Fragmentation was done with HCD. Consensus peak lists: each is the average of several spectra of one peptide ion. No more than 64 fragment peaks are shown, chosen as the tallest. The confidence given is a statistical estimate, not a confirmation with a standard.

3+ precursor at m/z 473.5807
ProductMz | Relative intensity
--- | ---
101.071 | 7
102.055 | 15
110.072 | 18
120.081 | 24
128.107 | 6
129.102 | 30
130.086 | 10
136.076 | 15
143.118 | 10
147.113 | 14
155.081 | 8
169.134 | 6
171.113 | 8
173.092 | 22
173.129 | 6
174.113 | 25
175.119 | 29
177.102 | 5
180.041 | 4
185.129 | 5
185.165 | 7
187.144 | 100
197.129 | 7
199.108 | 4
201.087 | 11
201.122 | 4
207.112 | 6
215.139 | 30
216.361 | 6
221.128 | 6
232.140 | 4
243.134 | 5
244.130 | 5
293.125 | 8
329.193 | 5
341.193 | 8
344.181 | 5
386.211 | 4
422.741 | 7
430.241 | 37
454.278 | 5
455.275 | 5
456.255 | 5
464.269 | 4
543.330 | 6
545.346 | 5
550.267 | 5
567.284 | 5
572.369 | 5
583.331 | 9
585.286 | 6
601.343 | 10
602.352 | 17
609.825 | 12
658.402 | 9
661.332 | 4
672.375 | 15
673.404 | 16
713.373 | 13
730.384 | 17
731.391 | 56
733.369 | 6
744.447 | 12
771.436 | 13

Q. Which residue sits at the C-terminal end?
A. Arginine (R)

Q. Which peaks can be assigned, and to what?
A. 175.119 (y_1), 329.193 (y_3), 430.241 (y_4), 543.330 (y_5), 672.375 (y_6), 771.436 (y_7), 609.825 (y_11^2+), 201.087 (b_2), 207.112 (y_4-NH3^2+), 173.092 (a_2), 344.181 (int. EIT), 102.055 (E immonium), 120.081 (F immonium)

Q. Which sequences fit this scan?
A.
#1 AEGFDKVEITGPR (near certain, 99%)

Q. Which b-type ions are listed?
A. b2.

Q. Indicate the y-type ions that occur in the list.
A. y1, y3, y4, y5, y6, y7 and y11.